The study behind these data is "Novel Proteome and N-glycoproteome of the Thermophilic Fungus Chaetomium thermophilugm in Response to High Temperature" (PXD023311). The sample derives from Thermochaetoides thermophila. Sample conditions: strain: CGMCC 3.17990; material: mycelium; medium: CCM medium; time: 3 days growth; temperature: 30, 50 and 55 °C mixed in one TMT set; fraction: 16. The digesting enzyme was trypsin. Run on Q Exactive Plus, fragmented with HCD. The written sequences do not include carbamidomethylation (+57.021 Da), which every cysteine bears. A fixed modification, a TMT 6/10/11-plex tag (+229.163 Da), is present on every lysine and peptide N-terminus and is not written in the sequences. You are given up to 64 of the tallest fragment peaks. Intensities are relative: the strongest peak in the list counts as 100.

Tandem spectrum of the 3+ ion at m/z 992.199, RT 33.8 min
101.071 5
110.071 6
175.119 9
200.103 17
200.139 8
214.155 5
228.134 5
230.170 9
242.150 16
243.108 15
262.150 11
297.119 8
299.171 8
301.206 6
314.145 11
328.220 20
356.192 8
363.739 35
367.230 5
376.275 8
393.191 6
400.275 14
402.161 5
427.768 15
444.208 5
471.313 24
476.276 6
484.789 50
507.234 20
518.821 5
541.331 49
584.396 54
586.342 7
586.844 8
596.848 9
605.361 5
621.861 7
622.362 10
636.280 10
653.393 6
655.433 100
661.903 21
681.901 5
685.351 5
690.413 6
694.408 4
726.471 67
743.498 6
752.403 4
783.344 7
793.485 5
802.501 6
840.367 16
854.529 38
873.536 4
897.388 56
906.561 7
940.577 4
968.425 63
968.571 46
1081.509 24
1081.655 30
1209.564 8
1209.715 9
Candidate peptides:
#1 AVALAAQNIQLGLSDAQIAGGFENMSR - 0.90
Mods: only the fixed ones; Explained intensity: 69%; Order taken from the database: L11-A16
Peak labels:
mz,ion
101.071,imm Q
175.119,y1
200.103,int AQ
200.139,int NI-CO
214.155,int IQ-CO
228.134,int NI
230.170,cleaved tag
242.150,int IQ
243.108,int QN
262.150,y2
299.171,int QLG
301.206,b1
314.145,int AQN
356.192,int QNI
393.191,y3
400.275,b2
402.161,int SDAQ
471.313,b3
507.234,y4
584.396,b4
636.280,y5
655.433,b5
726.471,b6
783.344,y6
840.367,y7
854.529,b7
897.388,y8
940.577,a8
968.425,y9
968.571,b8
1081.509,y10
1081.655,b9
1209.564,y11
1209.715,b10